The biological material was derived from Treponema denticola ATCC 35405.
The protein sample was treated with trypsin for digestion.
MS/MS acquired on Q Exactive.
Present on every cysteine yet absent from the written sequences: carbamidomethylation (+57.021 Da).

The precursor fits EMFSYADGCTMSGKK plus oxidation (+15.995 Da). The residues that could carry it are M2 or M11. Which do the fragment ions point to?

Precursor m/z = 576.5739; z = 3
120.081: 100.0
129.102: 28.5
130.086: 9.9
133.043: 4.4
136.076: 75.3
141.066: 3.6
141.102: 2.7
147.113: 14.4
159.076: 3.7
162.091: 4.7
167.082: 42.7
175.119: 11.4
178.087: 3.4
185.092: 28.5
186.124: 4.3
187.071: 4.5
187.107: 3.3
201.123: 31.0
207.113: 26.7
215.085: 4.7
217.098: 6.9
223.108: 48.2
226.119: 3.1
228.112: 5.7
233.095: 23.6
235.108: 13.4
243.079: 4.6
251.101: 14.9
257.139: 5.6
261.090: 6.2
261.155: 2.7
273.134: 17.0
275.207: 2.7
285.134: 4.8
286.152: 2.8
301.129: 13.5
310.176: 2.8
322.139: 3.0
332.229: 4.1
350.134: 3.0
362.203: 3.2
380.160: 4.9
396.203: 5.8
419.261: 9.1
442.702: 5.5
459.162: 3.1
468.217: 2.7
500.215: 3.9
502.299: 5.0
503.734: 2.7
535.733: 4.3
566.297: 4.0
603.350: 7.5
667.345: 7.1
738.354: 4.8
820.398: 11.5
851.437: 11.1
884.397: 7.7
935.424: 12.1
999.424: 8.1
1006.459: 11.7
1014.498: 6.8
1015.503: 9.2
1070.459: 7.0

M11 is the modified position, so the peptide reads EMFSYADGCTM[+15.9949]SGKK. The fragment evidence, y6 at 667.345, y8 at 884.397 and y9 at 999.424, agrees with M11 but not with M2.

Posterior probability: 99%
Fragment assignments:
mz,ion
120.08,imm F
129.10,y1-H2O
130.09,y1-NH3
133.04,imm C(cam)
136.08,imm Y
147.11,y1
159.08,internal AD-CO
186.12,internal GK
187.07,internal AD
207.11,internal FS-CO
217.10,internal FS-H2O
223.11,internal SY-CO
233.10,a2
235.11,internal FS
243.08,b2-H2O
251.10,internal SY
261.09,b2
275.21,y2
322.14,internal SYA
332.23,y3
350.13,internal YAD
380.16,a3
419.26,y4
442.70,y8^2+
468.22,y9-CH4SO^2+
500.22,y9^2+
502.30,y5-CH4SO
503.73,y10-CH4SO^2+
535.73,y10^2+
566.30,y5
603.35,y6-CH4SO
667.35,y6
820.40,y8-CH4SO
884.40,y8
935.42,y9-CH4SO
999.42,y9
1006.46,y10-CH4SO
1070.46,y10